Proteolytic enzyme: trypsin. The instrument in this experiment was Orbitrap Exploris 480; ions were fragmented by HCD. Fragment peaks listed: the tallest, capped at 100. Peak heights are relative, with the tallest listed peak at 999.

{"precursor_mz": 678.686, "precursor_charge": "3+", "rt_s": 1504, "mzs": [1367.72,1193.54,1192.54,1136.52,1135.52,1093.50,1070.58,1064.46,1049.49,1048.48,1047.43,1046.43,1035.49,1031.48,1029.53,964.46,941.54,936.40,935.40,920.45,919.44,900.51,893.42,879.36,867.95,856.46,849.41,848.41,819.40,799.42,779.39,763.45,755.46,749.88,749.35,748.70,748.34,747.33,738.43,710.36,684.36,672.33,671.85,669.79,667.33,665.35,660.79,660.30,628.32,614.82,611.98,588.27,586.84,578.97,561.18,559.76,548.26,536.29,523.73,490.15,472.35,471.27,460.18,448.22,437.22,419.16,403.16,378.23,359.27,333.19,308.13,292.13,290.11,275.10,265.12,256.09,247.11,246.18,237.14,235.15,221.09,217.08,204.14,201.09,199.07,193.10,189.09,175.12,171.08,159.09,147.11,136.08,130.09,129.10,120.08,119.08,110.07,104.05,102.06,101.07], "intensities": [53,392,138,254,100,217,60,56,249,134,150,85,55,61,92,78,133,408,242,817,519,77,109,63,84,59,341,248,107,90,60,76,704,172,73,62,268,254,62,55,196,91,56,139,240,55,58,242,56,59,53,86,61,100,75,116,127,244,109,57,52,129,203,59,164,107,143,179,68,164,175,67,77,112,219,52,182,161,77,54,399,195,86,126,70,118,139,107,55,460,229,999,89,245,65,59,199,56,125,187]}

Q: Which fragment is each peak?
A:
102.06 imm E
104.05 imm M
110.07 imm H
129.10 y1-18
130.09 y1-17
147.11 y1
159.09 imm W
201.09 b2
204.14 y2
378.23 y7(2+)
471.27 y8(2+)
536.29 b5
578.97 y15(3+)
667.33 b6
684.36 y12(2+)
738.43 y7-17
749.88 y13(2+)
755.46 y7
799.42 y14(2+)
867.95 y15(2+)
893.42 b8
941.54 y8
964.46 b9
1070.58 y9
1093.50 b10
1367.72 y12

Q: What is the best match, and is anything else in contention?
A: AEVHVMPEAEWPNRLAGK
Match probability: 0.99
Also possible: none close